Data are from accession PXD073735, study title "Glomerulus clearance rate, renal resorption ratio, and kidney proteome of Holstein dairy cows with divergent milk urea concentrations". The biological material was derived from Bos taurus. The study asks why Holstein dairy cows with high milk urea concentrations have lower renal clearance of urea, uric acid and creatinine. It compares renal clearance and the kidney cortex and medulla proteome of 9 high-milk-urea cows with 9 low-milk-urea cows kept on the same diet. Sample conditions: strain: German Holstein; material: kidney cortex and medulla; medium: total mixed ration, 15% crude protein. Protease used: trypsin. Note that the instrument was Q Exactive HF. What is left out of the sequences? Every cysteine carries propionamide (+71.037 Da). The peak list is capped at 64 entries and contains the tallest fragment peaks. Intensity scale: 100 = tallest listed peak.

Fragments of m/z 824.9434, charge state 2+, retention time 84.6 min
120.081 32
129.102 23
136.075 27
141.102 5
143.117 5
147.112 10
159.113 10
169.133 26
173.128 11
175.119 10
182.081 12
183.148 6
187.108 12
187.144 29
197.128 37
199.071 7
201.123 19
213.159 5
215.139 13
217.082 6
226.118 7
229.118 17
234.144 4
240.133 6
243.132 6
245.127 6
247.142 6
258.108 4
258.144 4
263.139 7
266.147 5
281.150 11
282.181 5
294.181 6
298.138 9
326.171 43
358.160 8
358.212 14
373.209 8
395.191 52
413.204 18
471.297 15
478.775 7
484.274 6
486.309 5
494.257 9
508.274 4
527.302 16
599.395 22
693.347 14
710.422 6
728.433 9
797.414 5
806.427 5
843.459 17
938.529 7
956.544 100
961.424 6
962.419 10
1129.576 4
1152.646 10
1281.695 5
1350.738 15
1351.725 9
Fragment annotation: imm. F (120.08), imm. Y (136.08), y1+ (182.08), a2+ (201.12), b2+ (229.12), y2-H2O+ (263.14), y2+ (281.15), internal-PVE (326.17), b3+ (358.16), internal-PFL (358.21), internal-PVES (413.20), internal-PFLL (471.30), b8++ (478.78), internal-KPFL (486.31), b9++ (527.30), y6+ (693.35), y7+ (806.43), b7+ (843.46), b8-H2O+ (938.53), b8+ (956.54), b12-H2O+ (1350.74), b12-NH3+ (1351.73)
Top hit: DLEKPFLLPVESVY
Estimated probability: 0.99
Chemical formula: C79H121N15O23
Monoisotopic mass: 1647.8760 Da
Mass error: -2.3 ppm
Share of listed intensity explained: 49%
Bonds covered: 7 of 13
Precursor neutral mass: 1647.872 Da
Order taken from the database: D1-L2, K4-L7, V10-S12